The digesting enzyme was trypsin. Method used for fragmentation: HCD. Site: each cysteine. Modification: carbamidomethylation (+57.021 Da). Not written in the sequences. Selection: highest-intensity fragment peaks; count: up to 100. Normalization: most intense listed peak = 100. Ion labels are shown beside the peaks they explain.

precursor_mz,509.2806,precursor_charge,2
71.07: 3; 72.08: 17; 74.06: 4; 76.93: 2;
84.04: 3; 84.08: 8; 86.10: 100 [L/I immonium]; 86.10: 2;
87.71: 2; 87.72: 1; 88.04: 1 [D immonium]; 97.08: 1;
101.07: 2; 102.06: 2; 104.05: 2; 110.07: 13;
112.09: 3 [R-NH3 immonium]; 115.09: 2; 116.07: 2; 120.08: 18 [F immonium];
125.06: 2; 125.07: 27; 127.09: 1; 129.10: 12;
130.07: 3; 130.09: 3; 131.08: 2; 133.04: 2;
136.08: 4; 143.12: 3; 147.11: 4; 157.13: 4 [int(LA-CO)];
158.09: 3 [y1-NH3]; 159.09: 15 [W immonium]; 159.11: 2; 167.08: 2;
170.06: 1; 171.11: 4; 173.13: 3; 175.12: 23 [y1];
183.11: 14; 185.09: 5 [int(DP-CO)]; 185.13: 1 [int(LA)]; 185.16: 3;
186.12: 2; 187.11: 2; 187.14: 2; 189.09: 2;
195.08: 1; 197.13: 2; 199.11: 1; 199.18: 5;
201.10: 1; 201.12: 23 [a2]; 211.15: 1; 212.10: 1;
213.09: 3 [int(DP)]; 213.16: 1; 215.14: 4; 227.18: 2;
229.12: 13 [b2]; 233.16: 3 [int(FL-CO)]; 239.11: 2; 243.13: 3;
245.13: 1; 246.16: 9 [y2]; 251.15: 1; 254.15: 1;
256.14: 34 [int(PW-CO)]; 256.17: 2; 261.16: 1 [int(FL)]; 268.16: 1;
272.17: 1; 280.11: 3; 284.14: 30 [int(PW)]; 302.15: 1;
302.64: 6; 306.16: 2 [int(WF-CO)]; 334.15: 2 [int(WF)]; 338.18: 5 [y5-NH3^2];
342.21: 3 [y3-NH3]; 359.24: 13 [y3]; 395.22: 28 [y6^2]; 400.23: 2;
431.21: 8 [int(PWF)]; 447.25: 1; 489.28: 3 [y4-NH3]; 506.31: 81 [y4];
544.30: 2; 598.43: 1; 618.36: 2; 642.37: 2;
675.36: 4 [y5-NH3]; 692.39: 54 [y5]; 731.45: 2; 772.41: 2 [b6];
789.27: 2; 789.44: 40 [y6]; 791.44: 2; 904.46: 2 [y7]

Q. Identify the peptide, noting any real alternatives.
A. IDPWFLAR
Estimated probability: 99%

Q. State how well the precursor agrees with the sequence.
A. Computed m/z 509.2795, giving +2.3 ppm error.

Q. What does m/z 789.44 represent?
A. The peak at m/z 789.44 is y6: the last 6 residues (PWFLAR), charge 1+.

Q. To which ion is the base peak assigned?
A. The signal at m/z 86.10 is annotated L/I immonium: the immonium ion of leucine or isoleucine.